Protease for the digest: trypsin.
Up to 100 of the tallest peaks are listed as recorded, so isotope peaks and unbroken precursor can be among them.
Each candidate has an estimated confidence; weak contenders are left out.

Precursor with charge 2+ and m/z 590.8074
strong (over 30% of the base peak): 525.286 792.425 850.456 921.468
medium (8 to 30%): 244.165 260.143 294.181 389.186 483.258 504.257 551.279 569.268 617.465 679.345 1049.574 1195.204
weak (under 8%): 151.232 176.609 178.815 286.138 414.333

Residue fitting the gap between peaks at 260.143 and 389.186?
With a residue mass of 129.043, glutamate (E) matches the gap of 129.043.

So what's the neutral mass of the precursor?
Mass (neutral) 1179.600 Da, computed as (m/z − 1.00728) × 2.

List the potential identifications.
1. MKEIQEQFK | firm, 99%

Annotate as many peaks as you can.
921.468,y_7
792.425,y_6
525.286,y_8(2+)
679.345,y_5
389.186,b_3
260.143,b_2
551.279,y_4
294.181,y_2

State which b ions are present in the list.
b2 and b3.

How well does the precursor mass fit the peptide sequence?
The m/z should be 590.8052 in theory, so the error is +3.8 ppm.

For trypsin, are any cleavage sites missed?
1, located after K2.

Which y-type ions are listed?
y2, y4, y5, y6, y7 and y8.